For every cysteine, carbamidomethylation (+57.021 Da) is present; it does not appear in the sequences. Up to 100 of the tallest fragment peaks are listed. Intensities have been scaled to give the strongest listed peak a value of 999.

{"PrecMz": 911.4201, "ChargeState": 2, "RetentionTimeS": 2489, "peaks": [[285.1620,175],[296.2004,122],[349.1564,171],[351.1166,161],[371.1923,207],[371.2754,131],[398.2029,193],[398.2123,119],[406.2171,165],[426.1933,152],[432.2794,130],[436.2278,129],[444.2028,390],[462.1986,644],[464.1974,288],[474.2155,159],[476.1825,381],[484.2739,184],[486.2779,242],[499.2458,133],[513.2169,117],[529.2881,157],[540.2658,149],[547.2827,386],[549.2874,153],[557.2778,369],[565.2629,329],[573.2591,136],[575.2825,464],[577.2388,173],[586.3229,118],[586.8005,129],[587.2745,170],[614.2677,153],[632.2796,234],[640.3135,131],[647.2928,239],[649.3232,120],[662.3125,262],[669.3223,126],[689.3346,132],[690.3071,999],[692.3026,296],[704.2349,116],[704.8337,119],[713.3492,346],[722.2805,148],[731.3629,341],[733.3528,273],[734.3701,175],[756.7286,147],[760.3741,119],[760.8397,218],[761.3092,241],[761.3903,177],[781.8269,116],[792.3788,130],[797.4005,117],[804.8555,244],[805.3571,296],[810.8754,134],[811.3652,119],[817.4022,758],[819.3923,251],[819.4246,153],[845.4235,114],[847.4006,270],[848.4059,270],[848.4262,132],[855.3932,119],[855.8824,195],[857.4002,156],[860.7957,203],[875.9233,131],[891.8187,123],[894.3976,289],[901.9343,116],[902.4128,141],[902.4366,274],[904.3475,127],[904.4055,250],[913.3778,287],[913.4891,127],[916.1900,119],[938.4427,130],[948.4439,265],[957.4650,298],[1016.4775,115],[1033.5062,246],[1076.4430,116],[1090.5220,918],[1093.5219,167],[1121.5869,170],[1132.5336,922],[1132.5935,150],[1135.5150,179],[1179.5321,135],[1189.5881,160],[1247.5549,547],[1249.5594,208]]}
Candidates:
  LTSCIDPSMGLNEEQK (secure)
Molecular formula: C74H124N20O29S2; Matched intensity: 28%; Bond coverage: 8 of 15; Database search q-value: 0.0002; Source protein: Isobutyryl-CoA dehydrogenase, mitochondrial (ACAD8, Q9UKU7); Residues: 31-46; Taxon: Homo sapiens; Observed mass: 1820.826 Da
Marked peaks: 690.31 [b6] | 1132.53 [y10] | 817.40 [y7] | 462.20 [b4] | 1247.55 [y11] | 575.28 [b5] | 476.18 [internal-SCID] | 557.28 [b5-H2O] | 948.44 [y8] | 662.31 [a6] | 647.29 [y5] | 760.84 [y13++] | 902.41 [p-H2O++] | 760.37 [y6]

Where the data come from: The sample comes from Homo sapiens. Experimental condition: material: esophagogastric junction tissue. The enzyme used for digestion was trypsin. Acquired on autoflex.